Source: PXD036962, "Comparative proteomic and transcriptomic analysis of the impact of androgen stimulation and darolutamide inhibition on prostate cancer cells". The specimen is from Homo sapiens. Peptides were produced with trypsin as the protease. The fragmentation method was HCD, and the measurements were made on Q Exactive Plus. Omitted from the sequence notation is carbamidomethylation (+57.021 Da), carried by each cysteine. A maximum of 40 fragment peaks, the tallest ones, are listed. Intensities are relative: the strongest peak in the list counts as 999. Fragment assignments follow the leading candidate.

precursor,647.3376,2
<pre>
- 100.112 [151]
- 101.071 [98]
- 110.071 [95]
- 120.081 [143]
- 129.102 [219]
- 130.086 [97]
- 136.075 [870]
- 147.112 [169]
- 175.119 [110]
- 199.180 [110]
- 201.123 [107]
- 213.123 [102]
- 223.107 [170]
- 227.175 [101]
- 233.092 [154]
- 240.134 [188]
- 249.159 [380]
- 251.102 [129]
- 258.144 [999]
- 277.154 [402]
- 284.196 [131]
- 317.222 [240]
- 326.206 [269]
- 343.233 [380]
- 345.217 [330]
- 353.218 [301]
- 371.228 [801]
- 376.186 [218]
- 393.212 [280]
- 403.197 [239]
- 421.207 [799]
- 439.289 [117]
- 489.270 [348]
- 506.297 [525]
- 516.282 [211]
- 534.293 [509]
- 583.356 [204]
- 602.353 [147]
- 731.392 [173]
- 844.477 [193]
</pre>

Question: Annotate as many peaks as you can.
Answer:
imm. Q: 101.07
y1-H2O: 129.10
y1-NH3: 130.09
imm. Y: 136.08
y1: 147.11
a2: 223.11
b2-H2O: 233.09
b2: 251.10
y5: 602.35
y6: 731.39
y7: 844.48

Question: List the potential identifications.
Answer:
1. YSAQIEDLQVK	very strong, 99%

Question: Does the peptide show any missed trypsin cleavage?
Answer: No, none.